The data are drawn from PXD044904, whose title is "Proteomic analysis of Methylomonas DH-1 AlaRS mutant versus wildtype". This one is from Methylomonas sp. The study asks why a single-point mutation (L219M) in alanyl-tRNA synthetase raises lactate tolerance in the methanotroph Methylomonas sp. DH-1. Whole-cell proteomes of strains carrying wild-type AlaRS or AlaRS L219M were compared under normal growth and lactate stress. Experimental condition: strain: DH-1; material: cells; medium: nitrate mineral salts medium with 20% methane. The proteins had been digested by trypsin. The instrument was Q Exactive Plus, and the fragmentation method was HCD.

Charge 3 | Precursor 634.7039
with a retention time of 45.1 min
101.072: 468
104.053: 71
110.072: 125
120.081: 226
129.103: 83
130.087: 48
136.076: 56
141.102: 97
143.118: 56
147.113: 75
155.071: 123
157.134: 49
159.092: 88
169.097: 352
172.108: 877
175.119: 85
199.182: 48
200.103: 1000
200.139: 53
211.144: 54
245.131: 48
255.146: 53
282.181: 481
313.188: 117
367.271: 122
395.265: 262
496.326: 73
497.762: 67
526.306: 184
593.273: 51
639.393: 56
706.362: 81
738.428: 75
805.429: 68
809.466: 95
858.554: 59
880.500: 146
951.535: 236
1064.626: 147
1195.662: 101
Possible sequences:
1) (cam)-AAIPALLMIAAANQHLVK (favoured)
Neutral mass: 1901.090 Da
Marked peaks:
y1: 147.11
y4: 496.33
y6: 738.43
y7: 809.47
y8: 880.50
y9: 951.54
y10: 1064.63
y11: 1195.66
b2: 200.10
b3: 313.19
y1-18: 129.10
y1-17: 130.09
a1: 101.07
a2: 172.11
PA-28 internal: 141.10
PA internal: 169.10
IP internal: 211.14
LM internal: 245.13
AIP internal: 282.18
IPAL internal: 395.27
PALLM internal: 526.31
PALLMI internal: 639.39
immonium M: 104.05
immonium H: 110.07